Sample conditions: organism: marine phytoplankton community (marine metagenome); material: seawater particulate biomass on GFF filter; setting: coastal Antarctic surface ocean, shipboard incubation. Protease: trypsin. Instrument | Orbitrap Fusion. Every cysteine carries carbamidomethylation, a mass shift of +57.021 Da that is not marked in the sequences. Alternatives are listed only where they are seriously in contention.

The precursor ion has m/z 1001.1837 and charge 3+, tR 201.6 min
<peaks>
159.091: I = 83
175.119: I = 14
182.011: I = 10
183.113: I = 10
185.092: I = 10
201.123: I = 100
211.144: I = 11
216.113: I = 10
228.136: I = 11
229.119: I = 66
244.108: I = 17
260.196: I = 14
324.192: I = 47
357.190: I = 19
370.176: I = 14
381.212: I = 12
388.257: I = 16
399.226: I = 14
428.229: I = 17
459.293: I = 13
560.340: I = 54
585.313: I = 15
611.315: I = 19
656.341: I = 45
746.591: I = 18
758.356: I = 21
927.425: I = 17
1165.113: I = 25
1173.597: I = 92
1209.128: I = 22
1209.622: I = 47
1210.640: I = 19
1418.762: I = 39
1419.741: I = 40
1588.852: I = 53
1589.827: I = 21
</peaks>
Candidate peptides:
1. EVLGWAPSTTLEEGLGYTHTWITAQIK | fairly high, 90%
Molecular formula: C138H209N33O42
Calculated monoisotopic mass: 3000.5233 Da
Share of listed intensity explained: 77%
Bonds covered: 10 of 26
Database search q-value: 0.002
Neutral mass: 3000.529 Da
Order not shown by the fragments: E1-V2, L3-G4, P7-E13, G14-L15, G16-I22, I26-K27
Peak identities: immonium W (159.091); PS internal (185.092); a(2) (201.123); GW-CO internal (216.113); GLG internal (228.136); b(2) (229.119); GW internal (244.108); y(2) (260.196); b(3)-H2O (324.192); LGW internal (357.190); b(4)-H2O (381.212); y(3) (388.257); b(4) (399.226); LGWA internal (428.229); y(4) (459.293); y(5) (560.340); b(5) (585.313); b(6) (656.341); y(21)²⁺ (1173.597); y(22)²⁺ (1209.128); y(22)²⁺ isotope (1209.622); y(12) (1418.762); y(14) (1588.852)